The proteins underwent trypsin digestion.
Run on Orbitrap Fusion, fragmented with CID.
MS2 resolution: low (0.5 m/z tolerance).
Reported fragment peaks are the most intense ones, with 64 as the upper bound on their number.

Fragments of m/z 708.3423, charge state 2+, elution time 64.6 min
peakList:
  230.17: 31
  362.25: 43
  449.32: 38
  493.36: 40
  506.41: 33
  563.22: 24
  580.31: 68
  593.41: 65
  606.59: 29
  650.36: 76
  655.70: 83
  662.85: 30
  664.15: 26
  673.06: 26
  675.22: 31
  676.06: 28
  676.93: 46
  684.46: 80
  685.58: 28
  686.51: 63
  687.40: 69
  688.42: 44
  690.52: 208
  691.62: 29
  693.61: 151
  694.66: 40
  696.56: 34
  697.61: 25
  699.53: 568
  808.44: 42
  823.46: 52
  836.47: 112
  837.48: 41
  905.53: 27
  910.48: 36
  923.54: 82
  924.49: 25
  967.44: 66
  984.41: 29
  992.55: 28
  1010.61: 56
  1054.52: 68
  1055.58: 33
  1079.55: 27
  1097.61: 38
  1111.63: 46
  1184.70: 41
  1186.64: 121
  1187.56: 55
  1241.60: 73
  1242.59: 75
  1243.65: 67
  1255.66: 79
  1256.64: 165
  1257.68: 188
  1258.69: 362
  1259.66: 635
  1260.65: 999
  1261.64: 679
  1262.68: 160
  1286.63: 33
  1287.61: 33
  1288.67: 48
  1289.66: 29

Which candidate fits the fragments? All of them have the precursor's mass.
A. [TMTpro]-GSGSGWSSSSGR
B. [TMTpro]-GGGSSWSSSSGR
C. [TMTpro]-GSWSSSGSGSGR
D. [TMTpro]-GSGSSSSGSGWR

A, peptide [TMTpro]-GSGSGWSSSSGR. The counts of b and y ions that match are 17 for A, 12 for B, 8 for C and 10 for D.

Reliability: firm, 99%
Ion assignments: 362.25: b1 | 449.32: b2 | 493.36: y5 | 506.41: b3 | 563.22: y6-NH3 | 580.31: y6 | 593.41: b4 | 650.36: b5 | 699.53: parent-H2O(2+) | 808.44: a6 | 823.46: y8 | 836.47: b6 | 837.48: b6 13C | 905.53: b7-H2O | 910.48: y9 | 923.54: b7 | 924.49: b7 13C | 967.44: y10 | 992.55: b8-H2O | 1010.61: b8 | 1054.52: y11 | 1055.58: y11 13C | 1079.55: b9-H2O | 1097.61: b9 | 1184.70: b10 | 1241.60: b11